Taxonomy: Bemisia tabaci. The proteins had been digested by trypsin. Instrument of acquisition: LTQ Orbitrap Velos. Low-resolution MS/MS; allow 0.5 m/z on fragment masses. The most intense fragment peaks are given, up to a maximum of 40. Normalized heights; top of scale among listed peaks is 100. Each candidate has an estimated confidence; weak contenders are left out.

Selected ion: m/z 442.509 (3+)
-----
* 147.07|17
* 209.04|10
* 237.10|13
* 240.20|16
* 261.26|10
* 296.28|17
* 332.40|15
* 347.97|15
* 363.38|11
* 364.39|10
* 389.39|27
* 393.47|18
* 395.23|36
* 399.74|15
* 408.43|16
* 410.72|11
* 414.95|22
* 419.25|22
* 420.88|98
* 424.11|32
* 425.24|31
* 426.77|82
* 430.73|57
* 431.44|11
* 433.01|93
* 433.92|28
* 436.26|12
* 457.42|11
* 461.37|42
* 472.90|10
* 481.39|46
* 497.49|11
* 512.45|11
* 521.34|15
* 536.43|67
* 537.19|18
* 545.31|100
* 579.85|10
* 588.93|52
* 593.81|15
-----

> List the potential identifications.
C[+45.9877]SQC[+45.9877]HTIEAGGK 99%

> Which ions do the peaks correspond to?
y1 147.07
a2 209.04
b2 237.10
y3 261.26
b7 2+ 433.01
y5 461.37
y9 2+ 481.39
y10 2+ 545.31
y11 2+ 588.93

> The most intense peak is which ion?
m/z 545.31 is y10 2+: the last 10 residues (QCHTIEAGGK), charge 2+.

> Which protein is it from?
Cytochrome c domain-containing protein (BEMITA_LOCUS5035, A0A9P0EZR9), residues 19 to 30.

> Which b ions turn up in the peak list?
b2 and b7.